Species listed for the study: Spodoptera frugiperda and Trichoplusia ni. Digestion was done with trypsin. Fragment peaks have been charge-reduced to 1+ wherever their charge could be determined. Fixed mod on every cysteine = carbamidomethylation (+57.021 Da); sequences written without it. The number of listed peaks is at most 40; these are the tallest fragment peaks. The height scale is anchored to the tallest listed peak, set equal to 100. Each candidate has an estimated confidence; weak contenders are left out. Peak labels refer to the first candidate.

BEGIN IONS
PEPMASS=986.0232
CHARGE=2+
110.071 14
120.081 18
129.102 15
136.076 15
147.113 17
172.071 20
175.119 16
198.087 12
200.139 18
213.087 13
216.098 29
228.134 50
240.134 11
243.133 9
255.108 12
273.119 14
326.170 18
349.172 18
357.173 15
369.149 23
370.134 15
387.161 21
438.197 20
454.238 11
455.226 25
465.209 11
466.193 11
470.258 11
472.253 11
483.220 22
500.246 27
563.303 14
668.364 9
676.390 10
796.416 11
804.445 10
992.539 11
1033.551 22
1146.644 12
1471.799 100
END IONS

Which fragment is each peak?
y13+ at 1471.799, int(NI) at 228.134, int(NT) at 216.098, b5+ at 500.246, b4-H2O+ at 369.149, y9+ at 1033.551, b5-NH3+ at 483.220, b4+ at 387.161, b2+ at 172.071, int(IPD) at 326.170, int(NI-CO) at 200.139, y3+ at 349.172, y1+ at 147.113, b4-NH3+ at 370.134, y1-H2O+ at 129.102, b3+ at 273.119, y5+ at 563.303, int(PD) at 213.087, b3-H2O+ at 255.108, int(NT-H2O) at 198.087, y10+ at 1146.644, a5+ at 472.253, y6+ at 676.390, y7+ at 804.445, int(PDLLTQ) at 668.364

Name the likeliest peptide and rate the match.
GNTNIPDLLTQQLTLSDK - confident

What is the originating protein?
Peroxisomal biogenesis factor 3 (LOC118277924, A0A9R0DGT5, Spodoptera frugiperda), residues 341 to 358.